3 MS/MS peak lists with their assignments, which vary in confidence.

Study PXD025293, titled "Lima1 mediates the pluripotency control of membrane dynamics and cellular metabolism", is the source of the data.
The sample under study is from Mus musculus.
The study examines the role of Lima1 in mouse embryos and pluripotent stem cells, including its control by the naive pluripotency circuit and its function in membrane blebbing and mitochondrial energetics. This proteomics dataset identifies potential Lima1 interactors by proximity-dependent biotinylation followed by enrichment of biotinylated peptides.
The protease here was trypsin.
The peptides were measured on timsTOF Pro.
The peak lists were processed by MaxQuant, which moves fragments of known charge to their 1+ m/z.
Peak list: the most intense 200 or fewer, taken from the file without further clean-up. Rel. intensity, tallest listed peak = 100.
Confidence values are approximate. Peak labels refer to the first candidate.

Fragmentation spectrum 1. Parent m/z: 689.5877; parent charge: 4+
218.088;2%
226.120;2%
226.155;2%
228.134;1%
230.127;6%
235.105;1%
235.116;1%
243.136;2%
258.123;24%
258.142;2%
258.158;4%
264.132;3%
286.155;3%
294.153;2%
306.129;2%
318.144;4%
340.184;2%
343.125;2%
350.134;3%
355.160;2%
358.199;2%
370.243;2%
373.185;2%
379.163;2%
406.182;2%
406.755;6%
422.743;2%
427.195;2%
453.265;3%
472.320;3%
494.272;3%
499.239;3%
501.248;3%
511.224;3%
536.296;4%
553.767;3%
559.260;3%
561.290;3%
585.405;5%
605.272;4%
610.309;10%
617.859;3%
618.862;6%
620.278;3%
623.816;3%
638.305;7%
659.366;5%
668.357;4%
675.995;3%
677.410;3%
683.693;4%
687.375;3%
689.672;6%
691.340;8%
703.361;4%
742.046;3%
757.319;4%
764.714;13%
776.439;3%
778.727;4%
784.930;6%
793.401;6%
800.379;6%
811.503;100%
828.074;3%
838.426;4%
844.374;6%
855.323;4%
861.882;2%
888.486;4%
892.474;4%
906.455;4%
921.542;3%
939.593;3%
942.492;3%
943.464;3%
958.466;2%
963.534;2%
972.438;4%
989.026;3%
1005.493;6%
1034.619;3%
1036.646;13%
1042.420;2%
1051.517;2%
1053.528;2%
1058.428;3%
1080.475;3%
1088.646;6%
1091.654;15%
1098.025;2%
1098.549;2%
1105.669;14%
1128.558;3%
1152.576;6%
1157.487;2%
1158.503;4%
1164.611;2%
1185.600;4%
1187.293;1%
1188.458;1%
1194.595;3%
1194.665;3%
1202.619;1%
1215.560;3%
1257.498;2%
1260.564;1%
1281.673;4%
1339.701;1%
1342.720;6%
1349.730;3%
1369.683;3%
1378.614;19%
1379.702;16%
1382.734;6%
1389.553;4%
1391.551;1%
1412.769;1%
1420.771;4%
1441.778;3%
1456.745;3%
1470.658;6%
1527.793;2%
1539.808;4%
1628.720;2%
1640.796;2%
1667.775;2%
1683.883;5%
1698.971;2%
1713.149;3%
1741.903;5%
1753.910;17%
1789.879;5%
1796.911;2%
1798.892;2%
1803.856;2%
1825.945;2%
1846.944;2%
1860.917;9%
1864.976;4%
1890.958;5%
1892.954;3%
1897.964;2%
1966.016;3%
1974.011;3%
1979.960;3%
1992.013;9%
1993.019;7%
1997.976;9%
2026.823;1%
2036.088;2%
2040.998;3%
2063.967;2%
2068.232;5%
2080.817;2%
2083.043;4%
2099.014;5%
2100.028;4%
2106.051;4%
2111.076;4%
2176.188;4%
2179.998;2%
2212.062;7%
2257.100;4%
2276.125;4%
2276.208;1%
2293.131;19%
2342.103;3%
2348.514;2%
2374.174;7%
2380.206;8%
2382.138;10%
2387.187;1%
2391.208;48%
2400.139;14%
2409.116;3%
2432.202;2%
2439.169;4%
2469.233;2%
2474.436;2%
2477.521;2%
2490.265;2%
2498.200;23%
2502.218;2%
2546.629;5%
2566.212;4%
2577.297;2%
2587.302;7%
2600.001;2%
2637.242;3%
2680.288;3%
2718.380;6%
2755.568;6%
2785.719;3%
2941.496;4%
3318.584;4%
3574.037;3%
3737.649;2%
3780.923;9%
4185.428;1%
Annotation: no ion series assigned
Candidate sequences: not identified

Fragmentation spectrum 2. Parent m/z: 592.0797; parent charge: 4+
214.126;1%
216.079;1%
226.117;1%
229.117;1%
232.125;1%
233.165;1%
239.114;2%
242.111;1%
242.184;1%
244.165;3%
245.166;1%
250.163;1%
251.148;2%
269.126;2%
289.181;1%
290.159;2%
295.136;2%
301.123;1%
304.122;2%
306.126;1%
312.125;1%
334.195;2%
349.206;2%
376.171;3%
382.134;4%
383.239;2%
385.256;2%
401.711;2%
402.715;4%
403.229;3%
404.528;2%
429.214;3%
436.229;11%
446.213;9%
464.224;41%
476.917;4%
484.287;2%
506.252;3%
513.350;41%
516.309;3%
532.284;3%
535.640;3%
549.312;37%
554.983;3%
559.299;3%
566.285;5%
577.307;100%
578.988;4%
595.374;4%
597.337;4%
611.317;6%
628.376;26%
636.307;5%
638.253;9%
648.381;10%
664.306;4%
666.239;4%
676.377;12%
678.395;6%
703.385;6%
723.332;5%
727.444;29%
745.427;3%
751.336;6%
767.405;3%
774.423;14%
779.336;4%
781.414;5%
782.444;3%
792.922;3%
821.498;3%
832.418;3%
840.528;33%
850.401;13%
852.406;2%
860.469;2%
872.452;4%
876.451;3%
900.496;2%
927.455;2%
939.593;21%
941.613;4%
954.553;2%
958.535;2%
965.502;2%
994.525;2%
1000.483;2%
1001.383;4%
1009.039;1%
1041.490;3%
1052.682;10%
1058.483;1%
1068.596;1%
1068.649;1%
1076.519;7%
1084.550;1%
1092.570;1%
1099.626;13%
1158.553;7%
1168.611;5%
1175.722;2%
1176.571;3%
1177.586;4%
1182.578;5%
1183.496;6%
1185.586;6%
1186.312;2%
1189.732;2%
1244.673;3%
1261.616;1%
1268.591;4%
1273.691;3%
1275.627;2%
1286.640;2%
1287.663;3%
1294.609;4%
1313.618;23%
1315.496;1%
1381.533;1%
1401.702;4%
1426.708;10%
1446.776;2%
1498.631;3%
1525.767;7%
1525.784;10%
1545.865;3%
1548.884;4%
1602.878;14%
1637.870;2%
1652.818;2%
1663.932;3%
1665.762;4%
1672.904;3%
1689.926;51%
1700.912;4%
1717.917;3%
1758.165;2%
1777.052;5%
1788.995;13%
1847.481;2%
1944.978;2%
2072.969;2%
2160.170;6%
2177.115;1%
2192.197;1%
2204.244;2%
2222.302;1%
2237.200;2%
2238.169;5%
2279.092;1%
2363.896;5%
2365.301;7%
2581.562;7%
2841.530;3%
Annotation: {"226.117": "internal VS(-h2o)G", "229.117": "internal DL", "239.114": "internal TH", "244.165": "y2", "245.166": "y2 isotope", "251.148": "internal HL", "383.239": "y3-NH3", "401.711": "b8++", "436.229": "a4", "446.213": "b4-H2O", "464.224": "b4", "484.287": "internal VDLR", "513.350": "y4", "549.312": "a5", "559.299": "b5-H2O", "577.307": "b5", "595.374": "y10++", "628.376": "y5", "648.381": "a6", "676.377": "b6", "727.444": "y6", "745.427": "y13-NH3++", "782.444": "y14++", "840.528": "y7", "939.593": "y8", "1052.682": "y9", "1058.483": "b11-NH3", "1158.553": "b12-H2O", "1176.571": "b12", "1189.732": "y10", "1313.618": "b13", "1426.708": "b14", "1525.784": "b15", "1545.865": "y14-H2O", "1602.878": "y15-H2O", "1672.904": "y16-NH3", "1689.926": "y16", "1788.995": "y17", "2365.301": "parent"}
Candidate sequences: {"RGYSLVS(-h2o)GGTDTHLVLVDLRPK": "70%", "RGYSLVSGGT(-h2o)DTHLVLVDLRPK": "5%", "RGYSLVSGGTDT(-h2o)HLVLVDLRPK": "5%", "other": "20%"}
Localization is not certain.

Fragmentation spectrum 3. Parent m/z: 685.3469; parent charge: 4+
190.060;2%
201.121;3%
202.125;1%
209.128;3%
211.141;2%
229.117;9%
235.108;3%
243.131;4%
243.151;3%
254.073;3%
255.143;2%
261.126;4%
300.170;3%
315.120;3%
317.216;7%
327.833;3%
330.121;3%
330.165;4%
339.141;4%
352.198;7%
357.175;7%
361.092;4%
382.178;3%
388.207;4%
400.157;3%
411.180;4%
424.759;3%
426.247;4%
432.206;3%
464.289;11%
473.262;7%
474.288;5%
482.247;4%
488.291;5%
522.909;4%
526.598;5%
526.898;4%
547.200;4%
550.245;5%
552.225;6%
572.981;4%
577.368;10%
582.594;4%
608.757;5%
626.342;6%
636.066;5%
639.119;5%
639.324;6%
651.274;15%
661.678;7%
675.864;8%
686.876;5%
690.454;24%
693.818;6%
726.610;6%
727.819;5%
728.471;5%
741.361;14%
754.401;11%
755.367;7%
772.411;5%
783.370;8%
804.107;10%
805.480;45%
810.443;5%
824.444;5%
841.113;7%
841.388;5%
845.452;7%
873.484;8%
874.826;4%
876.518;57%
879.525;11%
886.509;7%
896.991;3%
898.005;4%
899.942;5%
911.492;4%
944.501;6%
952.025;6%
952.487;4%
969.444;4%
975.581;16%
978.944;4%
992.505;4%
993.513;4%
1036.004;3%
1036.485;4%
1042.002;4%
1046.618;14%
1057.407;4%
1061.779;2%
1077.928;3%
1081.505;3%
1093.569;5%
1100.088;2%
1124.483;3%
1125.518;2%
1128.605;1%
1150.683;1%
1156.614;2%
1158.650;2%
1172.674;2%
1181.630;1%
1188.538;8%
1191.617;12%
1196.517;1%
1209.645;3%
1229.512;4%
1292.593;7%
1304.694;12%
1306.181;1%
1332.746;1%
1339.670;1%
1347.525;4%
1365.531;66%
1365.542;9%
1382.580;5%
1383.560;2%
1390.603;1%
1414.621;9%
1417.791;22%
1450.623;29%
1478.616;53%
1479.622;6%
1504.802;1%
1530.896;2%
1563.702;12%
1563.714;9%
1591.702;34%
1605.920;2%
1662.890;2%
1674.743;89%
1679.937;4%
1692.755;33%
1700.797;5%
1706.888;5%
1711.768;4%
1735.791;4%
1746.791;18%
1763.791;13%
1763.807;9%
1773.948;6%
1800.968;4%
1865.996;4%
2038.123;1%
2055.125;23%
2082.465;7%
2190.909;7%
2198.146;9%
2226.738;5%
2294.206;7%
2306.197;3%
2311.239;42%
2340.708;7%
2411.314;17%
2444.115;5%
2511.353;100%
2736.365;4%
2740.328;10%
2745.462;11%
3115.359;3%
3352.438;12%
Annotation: {"235.108": "a2", "317.216": "y3", "339.141": "internal GQH(ox)", "357.175": "internal AVAD", "400.157": "b3", "464.289": "y4", "488.291": "y9++", "547.200": "b4", "577.368": "y5", "690.454": "y6", "805.480": "y7", "876.518": "y8", "975.581": "y9", "1046.618": "y10", "1081.505": "b19++", "1347.525": "b11-H2O", "1365.542": "b11", "1414.621": "b12-CH4SO", "1450.623": "a12", "1478.616": "b12", "1479.622": "b12 isotope", "1563.714": "a13", "1591.702": "b13", "1674.743": "b14-H2O", "1692.755": "b14", "1735.791": "a15", "1763.791": "b15"}
Candidate sequences: {"FDHM(ox)QQHSGQH(ox)LITAVADLLFGLK": "10%", "FDHM(ox)QQH(ox)SGQHLITAVADLLFGLK": "10%", "FDH(ox)M(ox)QQHSGQHLITAVADLLFGLK": "10%", "other": "70%"}
Localization is not certain.